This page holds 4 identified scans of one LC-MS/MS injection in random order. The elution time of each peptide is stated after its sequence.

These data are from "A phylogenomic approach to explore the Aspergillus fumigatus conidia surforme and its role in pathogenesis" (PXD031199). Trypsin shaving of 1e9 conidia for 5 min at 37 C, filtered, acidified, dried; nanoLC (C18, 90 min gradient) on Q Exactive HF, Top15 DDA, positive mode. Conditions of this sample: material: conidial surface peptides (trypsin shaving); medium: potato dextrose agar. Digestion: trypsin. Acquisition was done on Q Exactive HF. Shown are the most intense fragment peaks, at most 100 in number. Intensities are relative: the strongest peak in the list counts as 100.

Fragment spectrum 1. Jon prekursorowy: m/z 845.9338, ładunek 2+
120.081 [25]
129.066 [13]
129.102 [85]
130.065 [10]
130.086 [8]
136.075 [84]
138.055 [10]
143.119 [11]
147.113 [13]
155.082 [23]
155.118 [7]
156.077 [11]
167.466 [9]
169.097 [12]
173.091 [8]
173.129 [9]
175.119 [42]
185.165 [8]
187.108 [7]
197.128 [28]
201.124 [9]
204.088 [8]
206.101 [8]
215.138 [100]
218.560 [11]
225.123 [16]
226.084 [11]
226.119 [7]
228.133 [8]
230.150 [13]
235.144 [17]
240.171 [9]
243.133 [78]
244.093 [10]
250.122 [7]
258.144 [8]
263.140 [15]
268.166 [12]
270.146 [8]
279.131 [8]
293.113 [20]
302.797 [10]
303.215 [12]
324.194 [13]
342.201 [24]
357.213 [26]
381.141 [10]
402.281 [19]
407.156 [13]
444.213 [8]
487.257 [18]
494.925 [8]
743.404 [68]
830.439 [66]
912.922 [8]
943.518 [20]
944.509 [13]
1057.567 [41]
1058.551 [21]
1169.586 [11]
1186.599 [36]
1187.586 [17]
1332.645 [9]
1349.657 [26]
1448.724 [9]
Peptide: EIVYENLSPEDVKR
P(correct): 99%
Interpreted peaks:
mz,ion
136.075,imm. Y
173.129,int(LS-28)
175.119,y(1)
201.124,int(LS)
215.138,a(2)
225.123,b(2)-18
228.133,int(NL)
235.144,int(VY-28)
243.133,b(2)
244.093,int(EN)
263.140,int(VY)
293.113,int(YE)
303.215,y(2)
324.194,b(3)-18
342.201,b(3)
402.281,y(3)
407.156,int(YEN)
487.257,b(4)-18
743.404,y(6)
830.439,y(7)
943.518,y(8)
1057.567,y(9)
1169.586,y(10)-17
1186.599,y(10)
1332.645,y(11)-17
1349.657,y(11)
1448.724,y(12)
tR = 45.4 min

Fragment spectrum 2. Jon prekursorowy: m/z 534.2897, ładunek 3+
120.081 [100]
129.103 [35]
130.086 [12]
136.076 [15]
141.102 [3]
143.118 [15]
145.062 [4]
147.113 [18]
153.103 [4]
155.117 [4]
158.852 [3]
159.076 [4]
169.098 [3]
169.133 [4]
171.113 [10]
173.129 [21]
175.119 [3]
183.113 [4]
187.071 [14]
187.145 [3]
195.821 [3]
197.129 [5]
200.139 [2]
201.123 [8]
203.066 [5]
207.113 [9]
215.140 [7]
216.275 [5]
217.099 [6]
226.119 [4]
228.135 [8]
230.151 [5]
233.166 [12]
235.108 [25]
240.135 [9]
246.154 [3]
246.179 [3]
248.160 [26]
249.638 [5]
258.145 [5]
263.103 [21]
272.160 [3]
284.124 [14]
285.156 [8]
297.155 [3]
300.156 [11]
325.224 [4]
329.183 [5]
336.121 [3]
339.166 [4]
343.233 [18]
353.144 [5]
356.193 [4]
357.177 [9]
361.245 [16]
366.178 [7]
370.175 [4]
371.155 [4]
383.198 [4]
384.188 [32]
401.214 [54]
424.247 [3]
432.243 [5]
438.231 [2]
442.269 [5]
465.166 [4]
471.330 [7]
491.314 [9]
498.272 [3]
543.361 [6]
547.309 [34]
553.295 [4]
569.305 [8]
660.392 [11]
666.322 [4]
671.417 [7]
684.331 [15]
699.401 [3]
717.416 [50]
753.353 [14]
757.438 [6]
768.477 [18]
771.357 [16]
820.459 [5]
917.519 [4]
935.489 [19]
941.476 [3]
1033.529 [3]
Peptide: KASNPADSLGLGELTK
P(correct): 99%
Interpreted peaks:
mz,ion
129.103,y(1)-18
130.086,y(1)-17
147.113,y(1)
183.113,b(2)-17
200.139,b(2)
228.135,int(GLG)
230.151,y(2)-18
240.135,int(SLG-18)
248.160,y(2)
249.638,b(5)(2+)
258.145,int(SLG)
284.124,int(PAD)
285.156,b(6)(2+)
300.156,int(LGE)
343.233,y(3)-18
357.177,int(GLGE)
361.245,y(3)
370.175,int(ASNP)
371.155,int(PADS)
384.188,b(4)-17
401.214,b(4)
498.272,b(5)
547.309,y(5)
569.305,b(6)
660.392,y(6)
666.322,b(7)-18
684.331,b(7)
699.401,y(7)-18
717.416,y(7)
753.353,b(8)-18
771.357,b(8)
941.476,b(10)
tR = 51.7 min

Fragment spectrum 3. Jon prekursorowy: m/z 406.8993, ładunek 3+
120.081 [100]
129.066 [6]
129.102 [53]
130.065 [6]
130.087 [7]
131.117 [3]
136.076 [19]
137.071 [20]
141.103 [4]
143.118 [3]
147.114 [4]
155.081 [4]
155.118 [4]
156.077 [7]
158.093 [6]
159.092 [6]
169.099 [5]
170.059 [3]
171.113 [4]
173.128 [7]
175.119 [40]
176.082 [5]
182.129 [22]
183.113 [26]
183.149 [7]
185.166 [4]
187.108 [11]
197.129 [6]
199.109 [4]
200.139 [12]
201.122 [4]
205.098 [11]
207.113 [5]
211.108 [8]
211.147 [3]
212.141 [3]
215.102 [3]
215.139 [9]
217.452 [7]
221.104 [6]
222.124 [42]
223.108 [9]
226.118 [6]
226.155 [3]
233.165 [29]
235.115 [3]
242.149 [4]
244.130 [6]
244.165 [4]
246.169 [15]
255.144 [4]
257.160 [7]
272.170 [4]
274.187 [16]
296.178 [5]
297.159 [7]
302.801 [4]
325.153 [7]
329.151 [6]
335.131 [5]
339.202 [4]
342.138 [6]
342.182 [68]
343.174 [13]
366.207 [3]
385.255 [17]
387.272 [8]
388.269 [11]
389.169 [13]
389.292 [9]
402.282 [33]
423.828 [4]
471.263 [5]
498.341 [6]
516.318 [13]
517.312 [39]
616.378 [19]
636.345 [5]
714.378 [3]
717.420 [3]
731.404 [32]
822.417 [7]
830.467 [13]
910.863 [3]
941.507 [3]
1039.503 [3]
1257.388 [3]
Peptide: FIQVDVDKVR
P(correct): 99%
Interpreted peaks:
mz,ion
120.081,imm. F
158.093,y(1)-17
175.119,y(1)
233.165,a(2)
257.160,y(2)-17
274.187,y(2)
366.207,y(6)(2+)
385.255,y(3)-17
402.282,y(3)
471.263,b(4)-17
517.312,y(4)
616.378,y(5)
714.378,y(6)-17
731.404,y(6)
830.467,y(7)
941.507,y(8)-17
tR = 45.3 min

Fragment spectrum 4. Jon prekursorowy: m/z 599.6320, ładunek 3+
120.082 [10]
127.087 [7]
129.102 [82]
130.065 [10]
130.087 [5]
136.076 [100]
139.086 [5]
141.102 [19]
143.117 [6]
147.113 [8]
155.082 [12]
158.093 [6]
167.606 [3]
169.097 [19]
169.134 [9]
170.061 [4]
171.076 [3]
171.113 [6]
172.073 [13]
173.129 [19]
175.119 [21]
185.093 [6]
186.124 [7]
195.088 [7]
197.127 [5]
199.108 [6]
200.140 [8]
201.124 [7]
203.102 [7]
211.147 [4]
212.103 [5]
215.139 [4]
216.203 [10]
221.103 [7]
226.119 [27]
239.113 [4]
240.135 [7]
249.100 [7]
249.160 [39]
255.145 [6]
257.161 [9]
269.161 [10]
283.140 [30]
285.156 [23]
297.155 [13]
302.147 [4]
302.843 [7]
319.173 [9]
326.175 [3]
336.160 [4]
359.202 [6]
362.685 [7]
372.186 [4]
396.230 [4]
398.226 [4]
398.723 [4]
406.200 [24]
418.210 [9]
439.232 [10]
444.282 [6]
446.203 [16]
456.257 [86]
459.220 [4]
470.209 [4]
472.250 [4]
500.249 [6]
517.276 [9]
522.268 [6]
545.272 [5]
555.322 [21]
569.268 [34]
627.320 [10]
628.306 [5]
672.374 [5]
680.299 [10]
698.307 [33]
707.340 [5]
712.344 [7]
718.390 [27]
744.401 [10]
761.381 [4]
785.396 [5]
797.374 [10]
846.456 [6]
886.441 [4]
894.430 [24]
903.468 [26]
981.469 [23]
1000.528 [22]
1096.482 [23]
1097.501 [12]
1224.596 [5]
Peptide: LYPAGAKDSPVEYSGSR
P(correct): 99%
Interpreted peaks:
mz,ion
136.076,imm. Y
158.093,y(1)-17
175.119,y(1)
226.119,int(PAG)
249.160,a(2)
257.161,int(GAK)
297.155,int(PAGA)
302.147,y(3)-17
319.173,y(3)
372.186,int(GAKD)
406.200,y(4)
569.268,y(5)
680.299,y(6)-18
698.307,y(6)
712.344,y(14)(2+)
797.374,y(7)
886.441,b(9)-17
894.430,y(8)
903.468,b(9)
981.469,y(9)
1000.528,b(10)
1096.482,y(10)
1224.596,y(11)
tR = 38.5 min